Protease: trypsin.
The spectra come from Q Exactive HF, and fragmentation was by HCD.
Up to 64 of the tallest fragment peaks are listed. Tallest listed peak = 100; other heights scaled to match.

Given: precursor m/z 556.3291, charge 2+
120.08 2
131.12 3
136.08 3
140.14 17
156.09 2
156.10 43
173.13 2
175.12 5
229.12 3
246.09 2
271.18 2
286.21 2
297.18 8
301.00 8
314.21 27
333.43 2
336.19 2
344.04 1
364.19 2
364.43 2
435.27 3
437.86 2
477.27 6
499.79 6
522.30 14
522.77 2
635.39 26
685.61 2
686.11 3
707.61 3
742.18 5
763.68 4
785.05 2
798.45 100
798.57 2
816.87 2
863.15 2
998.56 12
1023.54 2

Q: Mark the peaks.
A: 175.12: y1, 435.27: y3, 522.30: y4, 635.39: y5, 798.45: y6, 998.56: y7, 499.79: y7^2, 314.21: b2, 477.27: b3, 271.18: y2-NH3, 297.18: b2-NH3, 286.21: a2, 336.19: int(K(lac)Y-CO), 364.19: int(K(lac)Y), 120.08: Imm-F, 136.08: Imm-Y

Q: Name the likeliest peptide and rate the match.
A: LK(lac)YLSFLR
Conf.: 0.90